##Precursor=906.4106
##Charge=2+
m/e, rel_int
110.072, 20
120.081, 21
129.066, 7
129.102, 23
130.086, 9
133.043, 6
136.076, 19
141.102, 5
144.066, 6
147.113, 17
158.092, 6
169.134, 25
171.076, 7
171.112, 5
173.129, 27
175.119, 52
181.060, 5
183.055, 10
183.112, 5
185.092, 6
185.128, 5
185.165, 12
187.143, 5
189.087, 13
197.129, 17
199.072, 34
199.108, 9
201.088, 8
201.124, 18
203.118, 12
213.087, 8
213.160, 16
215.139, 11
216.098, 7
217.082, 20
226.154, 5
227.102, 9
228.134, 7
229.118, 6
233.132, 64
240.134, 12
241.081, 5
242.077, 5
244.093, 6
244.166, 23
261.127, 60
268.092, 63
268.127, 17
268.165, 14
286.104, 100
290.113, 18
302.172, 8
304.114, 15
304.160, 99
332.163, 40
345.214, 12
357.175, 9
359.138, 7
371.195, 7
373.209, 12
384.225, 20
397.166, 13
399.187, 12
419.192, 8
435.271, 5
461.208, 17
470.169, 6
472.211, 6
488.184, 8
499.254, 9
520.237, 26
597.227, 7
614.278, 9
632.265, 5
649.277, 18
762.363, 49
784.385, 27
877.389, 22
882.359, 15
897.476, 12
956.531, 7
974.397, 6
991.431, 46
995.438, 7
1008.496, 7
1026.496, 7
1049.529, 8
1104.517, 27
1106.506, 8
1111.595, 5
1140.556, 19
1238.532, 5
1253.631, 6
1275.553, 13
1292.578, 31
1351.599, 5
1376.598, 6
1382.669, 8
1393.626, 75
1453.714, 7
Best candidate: M[+15.9949]LAELNELGLDDAS[+79.9663]PK (good)
Formula: C73H123N18O31PS | Calculated mass: 1810.8060 Da | Explained intensity: 27% | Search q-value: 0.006 | Order not fixed by the main ion series: M1-L2, N6-E7, G9-D11, D12-S14
Fragment assignments: {"147.113": "y1", "244.166": "y2", "597.227": "y5", "882.359": "y8", "995.438": "y9", "1238.532": "y11", "261.127": "b2", "332.163": "b3", "461.208": "b4", "129.102": "y1-H2O", "130.086": "y1-NH3", "226.154": "y2-H2O", "384.225": "y4-H3PO4", "499.254": "y5-H3PO4", "614.278": "y6-H3PO4", "784.385": "y8-H3PO4", "897.476": "y9-H3PO4", "1140.556": "y11-H3PO4", "1253.631": "y12-H3PO4", "1382.669": "y13-H3PO4", "1453.714": "y14-H3PO4", "197.129": "b2-CH4SO", "268.165": "b3-CH4SO", "233.132": "a2", "357.175": "internal ELN"}

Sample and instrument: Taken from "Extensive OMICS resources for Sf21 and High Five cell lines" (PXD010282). The study's record names Spodoptera frugiperda and Trichoplusia ni. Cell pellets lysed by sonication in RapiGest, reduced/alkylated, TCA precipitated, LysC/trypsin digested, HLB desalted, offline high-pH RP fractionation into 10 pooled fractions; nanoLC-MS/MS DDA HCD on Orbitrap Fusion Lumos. Conditions of this sample: strain: Sf21; material: cells; extract: tryptic peptides, high pH reversed-phase prefractionated; method: MaxQuant Andromeda peak list, HCD FTMS. The sample was digested using trypsin. Where isotope peaks gave a fragment's charge, it was converted to its singly charged m/z.